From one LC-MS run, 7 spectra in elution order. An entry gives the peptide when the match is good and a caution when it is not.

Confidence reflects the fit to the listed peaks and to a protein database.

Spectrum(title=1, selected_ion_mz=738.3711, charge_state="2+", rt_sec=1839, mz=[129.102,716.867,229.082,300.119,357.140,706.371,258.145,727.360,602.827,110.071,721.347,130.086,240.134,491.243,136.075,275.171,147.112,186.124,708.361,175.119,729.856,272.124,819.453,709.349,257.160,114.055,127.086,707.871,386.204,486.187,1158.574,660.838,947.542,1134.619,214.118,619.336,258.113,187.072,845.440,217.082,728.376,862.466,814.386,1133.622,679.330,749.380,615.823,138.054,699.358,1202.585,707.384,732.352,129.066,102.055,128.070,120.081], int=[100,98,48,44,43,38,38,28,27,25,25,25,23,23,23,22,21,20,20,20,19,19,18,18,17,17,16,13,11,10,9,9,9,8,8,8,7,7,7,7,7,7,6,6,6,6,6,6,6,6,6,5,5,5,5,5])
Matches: no confident match

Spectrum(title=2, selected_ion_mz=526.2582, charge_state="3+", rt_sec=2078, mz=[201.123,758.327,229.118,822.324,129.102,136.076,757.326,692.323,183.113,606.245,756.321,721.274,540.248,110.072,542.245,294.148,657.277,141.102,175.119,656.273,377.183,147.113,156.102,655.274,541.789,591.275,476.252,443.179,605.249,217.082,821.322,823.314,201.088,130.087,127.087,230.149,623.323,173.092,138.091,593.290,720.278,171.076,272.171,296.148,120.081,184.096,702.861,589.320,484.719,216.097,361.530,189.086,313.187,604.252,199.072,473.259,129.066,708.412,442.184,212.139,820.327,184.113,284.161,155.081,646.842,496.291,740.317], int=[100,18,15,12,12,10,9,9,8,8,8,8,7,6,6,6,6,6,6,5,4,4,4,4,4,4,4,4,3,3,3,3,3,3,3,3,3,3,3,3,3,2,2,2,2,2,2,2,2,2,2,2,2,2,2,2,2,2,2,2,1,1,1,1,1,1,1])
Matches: {"AEMYHIEGSDRLR": "60%"}
Fragment matches: {"110.072": "immonium H", "136.076": "immonium Y", "173.092": "a_2", "175.119": "y_1", "201.088": "b_2", "473.259": "y_8^2+", "541.789": "y_9^2+", "623.323": "y_10^2+"}

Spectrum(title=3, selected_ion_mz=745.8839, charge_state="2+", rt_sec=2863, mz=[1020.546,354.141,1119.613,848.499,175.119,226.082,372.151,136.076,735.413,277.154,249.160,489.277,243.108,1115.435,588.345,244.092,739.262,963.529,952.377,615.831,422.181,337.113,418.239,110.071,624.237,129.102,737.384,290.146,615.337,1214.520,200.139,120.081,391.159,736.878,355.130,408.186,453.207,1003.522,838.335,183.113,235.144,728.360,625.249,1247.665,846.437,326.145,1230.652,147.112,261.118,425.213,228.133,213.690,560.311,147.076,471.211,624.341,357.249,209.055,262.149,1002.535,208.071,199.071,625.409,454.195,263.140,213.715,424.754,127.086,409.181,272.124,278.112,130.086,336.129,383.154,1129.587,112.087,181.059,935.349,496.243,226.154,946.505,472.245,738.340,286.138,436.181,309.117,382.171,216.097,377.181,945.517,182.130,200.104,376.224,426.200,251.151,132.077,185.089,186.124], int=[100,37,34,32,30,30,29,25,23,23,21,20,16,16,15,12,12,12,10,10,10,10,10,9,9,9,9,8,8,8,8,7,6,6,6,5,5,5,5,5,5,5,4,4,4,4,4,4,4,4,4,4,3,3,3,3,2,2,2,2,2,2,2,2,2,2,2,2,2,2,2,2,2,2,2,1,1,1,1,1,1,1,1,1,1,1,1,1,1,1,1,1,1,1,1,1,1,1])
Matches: no reliable match

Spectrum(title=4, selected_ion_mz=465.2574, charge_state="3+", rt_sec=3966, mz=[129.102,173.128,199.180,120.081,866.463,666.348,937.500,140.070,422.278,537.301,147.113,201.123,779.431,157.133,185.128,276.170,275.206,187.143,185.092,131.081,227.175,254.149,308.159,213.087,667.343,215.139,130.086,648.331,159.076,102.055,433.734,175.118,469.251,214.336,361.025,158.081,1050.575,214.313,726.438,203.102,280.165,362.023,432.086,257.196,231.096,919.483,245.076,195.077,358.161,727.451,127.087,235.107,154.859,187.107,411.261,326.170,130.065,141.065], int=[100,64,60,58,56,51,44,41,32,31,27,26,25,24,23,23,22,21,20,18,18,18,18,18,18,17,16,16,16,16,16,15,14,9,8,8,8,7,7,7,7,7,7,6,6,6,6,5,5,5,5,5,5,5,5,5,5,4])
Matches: {"ETLIASLEDFKK": "99%"}
Molecular formula: C63H104N14O21 | Calculated mass: 1392.7500 Da | Precursor error: +0.2 ppm | Taxon: Dreissena polymorpha
Fragment matches: {"102.055": "a_1", "120.081": "immonium F", "129.102": "y_1-H2O", "130.086": "y_1-NH3", "131.081": "int(AS-CO)", "141.065": "int(AS-H2O)", "147.113": "y_1", "157.133": "int(IA-CO)", "159.076": "int(AS)", "173.128": "int(SL-CO)", "185.128": "int(IA)", "187.143": "int(TL-CO)", "199.180": "int(LI-CO)", "201.123": "int(SL)", "203.102": "a_2", "213.087": "b_2-H2O", "215.139": "int(TL)", "227.175": "int(LI)", "231.096": "b_2", "245.076": "int(ED)", "257.196": "y_2-H2O", "275.206": "y_2", "276.170": "int(FK)", "326.170": "b_3-H2O", "358.161": "int(LED)", "422.278": "y_3", "433.734": "y_7^2+", "469.251": "y_8^2+", "537.301": "y_4", "648.331": "y_5-H2O", "666.348": "y_5", "779.431": "y_6", "866.463": "y_7", "919.483": "y_8-H2O", "937.500": "y_8", "1050.575": "y_9"}

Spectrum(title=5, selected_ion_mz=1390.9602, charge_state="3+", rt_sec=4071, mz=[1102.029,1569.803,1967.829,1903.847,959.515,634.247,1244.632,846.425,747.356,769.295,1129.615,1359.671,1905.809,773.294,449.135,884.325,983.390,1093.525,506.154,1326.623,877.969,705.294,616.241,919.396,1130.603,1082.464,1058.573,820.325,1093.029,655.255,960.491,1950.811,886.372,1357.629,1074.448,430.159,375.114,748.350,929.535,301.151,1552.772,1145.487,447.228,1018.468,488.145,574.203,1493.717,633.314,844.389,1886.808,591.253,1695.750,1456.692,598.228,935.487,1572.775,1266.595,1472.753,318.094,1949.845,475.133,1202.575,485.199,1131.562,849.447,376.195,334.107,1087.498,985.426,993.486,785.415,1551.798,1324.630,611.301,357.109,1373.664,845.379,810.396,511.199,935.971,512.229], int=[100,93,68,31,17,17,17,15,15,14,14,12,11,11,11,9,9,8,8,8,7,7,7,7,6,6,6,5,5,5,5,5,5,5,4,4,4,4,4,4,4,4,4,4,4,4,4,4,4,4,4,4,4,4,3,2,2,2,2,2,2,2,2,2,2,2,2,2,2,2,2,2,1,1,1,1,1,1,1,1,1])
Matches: unassigned

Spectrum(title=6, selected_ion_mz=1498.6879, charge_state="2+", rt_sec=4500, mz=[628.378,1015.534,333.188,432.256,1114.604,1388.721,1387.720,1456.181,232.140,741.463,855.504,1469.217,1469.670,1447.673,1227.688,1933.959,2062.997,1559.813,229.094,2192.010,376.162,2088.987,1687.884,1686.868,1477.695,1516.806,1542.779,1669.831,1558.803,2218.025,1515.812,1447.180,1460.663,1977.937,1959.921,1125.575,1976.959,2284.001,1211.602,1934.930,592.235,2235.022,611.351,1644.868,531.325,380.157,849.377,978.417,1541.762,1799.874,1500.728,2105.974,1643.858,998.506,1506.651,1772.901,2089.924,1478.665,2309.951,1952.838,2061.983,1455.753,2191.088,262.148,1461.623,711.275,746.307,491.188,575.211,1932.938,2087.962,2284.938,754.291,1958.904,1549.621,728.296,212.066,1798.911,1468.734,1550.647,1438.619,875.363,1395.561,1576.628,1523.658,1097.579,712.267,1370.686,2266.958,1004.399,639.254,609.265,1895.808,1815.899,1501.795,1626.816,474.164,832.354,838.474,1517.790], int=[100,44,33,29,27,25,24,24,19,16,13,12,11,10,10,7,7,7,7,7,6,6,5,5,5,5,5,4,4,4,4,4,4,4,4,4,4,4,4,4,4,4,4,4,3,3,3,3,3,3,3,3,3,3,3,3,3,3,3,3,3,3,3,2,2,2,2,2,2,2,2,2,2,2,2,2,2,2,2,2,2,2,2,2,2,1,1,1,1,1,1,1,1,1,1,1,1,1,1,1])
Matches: unknown

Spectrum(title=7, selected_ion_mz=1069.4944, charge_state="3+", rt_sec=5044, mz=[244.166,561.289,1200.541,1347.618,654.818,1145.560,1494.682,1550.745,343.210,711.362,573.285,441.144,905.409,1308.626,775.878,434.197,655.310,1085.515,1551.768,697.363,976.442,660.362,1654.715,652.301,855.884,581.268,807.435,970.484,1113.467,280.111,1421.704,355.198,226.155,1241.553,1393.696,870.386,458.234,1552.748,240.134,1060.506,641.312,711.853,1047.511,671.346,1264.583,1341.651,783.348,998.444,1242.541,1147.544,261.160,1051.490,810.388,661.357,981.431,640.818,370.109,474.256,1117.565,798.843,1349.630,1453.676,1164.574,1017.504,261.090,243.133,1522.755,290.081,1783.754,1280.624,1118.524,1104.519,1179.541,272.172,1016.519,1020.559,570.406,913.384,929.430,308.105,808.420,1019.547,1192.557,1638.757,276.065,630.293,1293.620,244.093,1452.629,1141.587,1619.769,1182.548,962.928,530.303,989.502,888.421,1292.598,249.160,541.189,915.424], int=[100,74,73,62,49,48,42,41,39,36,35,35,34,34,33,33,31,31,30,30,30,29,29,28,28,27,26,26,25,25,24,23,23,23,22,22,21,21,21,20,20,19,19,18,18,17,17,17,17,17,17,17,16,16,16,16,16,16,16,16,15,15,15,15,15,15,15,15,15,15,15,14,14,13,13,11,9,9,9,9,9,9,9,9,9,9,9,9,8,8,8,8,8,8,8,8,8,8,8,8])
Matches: unidentified

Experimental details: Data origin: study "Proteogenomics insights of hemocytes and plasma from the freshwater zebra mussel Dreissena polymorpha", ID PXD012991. Derived from Dreissena polymorpha. The proteins were cleaved with trypsin. Acquired on Q Exactive.